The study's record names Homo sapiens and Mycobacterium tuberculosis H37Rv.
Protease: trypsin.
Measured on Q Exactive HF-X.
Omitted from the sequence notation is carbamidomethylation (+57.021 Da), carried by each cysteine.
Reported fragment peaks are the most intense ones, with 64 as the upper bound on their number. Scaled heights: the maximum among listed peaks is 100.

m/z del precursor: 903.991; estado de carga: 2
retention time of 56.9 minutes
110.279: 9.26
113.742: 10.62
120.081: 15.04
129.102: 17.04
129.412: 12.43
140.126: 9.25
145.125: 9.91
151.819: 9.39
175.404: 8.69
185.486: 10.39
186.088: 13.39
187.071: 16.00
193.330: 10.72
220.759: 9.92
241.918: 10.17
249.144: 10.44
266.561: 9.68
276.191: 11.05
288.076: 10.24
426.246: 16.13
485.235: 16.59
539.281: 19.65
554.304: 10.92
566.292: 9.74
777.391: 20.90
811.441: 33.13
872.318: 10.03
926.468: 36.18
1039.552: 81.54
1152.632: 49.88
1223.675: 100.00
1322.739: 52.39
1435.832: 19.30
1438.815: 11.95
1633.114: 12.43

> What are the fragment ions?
[(426.246, "y4"), (554.304, "y5"), (811.441, "y8"), (926.468, "y9"), (1039.552, "y10"), (1152.632, "y11"), (1223.675, "y12"), (1322.739, "y13"), (1435.832, "y14"), (187.071, "b2"), (485.235, "b5"), (566.292, "b6-H2O"), (186.088, "GQ internal")]

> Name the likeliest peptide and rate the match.
GEGQLVAIIDTGVQPGPR - very high